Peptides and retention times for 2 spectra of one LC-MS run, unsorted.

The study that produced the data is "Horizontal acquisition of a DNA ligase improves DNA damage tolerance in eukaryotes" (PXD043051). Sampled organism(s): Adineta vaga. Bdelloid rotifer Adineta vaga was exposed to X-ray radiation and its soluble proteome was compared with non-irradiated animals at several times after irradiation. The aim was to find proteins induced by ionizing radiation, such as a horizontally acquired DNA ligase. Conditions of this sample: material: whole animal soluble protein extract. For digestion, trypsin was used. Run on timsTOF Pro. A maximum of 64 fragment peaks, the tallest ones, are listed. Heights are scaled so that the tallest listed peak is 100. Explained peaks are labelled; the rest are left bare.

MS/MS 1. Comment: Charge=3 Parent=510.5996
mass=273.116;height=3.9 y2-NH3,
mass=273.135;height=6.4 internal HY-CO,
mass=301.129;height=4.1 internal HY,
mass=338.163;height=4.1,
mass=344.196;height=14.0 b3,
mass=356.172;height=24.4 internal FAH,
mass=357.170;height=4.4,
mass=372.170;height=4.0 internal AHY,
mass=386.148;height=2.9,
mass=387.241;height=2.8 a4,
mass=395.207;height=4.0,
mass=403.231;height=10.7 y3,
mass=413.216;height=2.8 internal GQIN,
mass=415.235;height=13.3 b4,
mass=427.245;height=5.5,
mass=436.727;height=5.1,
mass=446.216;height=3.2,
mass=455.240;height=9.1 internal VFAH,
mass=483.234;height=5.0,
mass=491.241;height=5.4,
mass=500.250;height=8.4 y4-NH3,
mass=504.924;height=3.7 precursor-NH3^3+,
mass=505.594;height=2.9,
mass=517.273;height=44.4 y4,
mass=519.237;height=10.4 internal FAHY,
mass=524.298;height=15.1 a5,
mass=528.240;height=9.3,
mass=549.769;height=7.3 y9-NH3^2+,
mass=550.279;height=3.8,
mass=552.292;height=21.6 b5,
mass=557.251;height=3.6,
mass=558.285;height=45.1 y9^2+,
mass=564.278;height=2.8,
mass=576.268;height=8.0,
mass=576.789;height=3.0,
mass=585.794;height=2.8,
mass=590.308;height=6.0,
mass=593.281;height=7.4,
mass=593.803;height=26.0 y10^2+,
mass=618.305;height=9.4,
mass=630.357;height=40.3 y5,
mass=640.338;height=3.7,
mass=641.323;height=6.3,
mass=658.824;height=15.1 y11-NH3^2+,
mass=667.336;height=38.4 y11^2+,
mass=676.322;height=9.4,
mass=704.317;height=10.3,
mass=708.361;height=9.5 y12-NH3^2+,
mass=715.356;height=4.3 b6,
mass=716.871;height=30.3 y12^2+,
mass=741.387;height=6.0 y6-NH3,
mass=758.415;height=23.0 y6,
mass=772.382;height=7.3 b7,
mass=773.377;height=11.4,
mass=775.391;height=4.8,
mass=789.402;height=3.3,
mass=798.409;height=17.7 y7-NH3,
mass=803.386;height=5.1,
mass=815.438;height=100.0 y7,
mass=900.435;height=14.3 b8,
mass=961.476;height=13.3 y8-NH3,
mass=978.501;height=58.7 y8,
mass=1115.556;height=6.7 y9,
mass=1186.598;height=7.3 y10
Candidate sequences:
- PVFAHYGQINIDR (very strong)
Elution time: 43.3 minutes

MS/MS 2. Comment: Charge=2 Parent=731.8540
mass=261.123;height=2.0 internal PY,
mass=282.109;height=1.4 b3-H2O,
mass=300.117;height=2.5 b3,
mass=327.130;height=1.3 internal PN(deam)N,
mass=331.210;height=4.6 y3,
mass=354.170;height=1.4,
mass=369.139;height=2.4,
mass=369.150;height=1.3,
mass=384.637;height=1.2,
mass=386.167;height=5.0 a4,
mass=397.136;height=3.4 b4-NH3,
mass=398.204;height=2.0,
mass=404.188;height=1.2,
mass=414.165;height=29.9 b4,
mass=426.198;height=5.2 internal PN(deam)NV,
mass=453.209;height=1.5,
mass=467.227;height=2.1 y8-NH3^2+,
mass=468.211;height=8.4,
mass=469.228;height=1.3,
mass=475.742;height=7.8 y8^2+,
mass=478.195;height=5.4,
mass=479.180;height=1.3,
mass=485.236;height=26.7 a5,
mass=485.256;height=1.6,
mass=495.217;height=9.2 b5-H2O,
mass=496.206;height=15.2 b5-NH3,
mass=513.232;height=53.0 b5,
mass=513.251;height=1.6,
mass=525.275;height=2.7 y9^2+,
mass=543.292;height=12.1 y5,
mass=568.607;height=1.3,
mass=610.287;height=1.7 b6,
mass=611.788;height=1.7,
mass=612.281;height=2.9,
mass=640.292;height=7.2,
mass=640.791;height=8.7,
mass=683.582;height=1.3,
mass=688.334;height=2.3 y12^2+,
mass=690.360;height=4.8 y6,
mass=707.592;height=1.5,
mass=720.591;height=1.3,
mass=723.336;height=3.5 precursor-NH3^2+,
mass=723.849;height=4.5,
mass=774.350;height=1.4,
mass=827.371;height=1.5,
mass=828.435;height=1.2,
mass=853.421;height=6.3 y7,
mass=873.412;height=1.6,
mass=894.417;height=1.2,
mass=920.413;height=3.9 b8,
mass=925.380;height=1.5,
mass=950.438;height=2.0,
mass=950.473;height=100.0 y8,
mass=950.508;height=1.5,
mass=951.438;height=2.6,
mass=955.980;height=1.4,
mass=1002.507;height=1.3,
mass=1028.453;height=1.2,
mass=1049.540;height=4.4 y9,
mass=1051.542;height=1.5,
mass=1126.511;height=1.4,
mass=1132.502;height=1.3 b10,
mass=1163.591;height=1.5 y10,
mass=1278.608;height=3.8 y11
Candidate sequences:
- SPN(deam)NVPYFPDGVR (very strong)
Elution time: 53.3 minutes